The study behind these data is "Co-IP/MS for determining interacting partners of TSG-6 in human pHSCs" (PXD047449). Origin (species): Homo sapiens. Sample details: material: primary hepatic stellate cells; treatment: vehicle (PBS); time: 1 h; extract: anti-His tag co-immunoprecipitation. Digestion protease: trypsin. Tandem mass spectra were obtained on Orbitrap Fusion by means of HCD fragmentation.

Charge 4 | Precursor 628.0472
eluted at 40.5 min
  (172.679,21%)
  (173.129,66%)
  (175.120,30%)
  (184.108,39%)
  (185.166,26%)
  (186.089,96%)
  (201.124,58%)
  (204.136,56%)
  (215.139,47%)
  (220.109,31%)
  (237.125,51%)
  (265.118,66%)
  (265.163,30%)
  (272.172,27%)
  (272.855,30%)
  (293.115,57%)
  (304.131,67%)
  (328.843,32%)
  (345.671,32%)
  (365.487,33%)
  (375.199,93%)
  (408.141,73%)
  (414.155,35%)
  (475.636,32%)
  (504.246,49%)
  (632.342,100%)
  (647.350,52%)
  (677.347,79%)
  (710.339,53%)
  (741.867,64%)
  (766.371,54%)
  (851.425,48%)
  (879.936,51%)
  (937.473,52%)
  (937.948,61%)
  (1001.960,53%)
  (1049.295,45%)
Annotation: {"y6": 632.342, "b2": 186.089, "y4": 375.199, "y12(2+)": 677.347, "int(YED)": 408.141, "y13(2+)": 741.867, "y2": 204.136, "y17(2+)": 1001.960, "y16(2+)": 937.473, "y15(2+)": 879.936, "y5": 504.246}
ID: GQGTYEDYLEGFRVFDKEGNGK (0.90)
PTMs: none
Elemental formula: C111H161N29O38
Monoisotopic mass: 2508.1557 Da
Mass error: +1.6 ppm
Share of listed intensity explained: 41%
Backbone bonds with an ion: 10 of 21
Species: Homo sapiens
Order not shown by the fragments: G1-Q2, G3-Y5, Y8-L9, G11-D16, G19-N20, G21-K22